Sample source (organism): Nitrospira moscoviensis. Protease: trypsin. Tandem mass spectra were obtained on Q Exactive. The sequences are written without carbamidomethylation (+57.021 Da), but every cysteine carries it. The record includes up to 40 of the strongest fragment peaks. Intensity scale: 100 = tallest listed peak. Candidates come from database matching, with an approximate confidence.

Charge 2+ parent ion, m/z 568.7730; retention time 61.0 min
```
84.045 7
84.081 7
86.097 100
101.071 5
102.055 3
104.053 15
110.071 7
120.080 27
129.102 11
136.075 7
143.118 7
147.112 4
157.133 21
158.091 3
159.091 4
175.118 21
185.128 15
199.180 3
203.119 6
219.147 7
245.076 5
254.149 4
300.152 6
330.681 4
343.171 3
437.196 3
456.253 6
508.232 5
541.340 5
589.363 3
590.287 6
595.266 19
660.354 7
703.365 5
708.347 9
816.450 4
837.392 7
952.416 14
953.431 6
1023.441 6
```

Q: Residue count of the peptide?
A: The peptide is 10 residues long.

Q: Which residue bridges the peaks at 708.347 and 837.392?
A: Observed difference: 129.045. Matching residue: glutamate (E). Residue mass: 129.043.

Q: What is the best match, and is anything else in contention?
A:
1) LADELSAMMR (0.99)

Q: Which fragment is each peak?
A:
84.045  imm. E-H2O
86.097  imm. L/I
102.055  imm. E
104.053  imm. M
157.133  a2
158.091  y1-NH3
175.118  y1
185.128  b2
245.076  DE internal
300.152  b3
437.196  y3
508.232  y4
595.266  y5
708.347  y6
837.392  y7
952.416  y8
1023.441  y9

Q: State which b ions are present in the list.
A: b2 and b3.

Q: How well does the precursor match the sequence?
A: The calculated m/z equals 568.7756; accordingly, the error equals -4.5 ppm.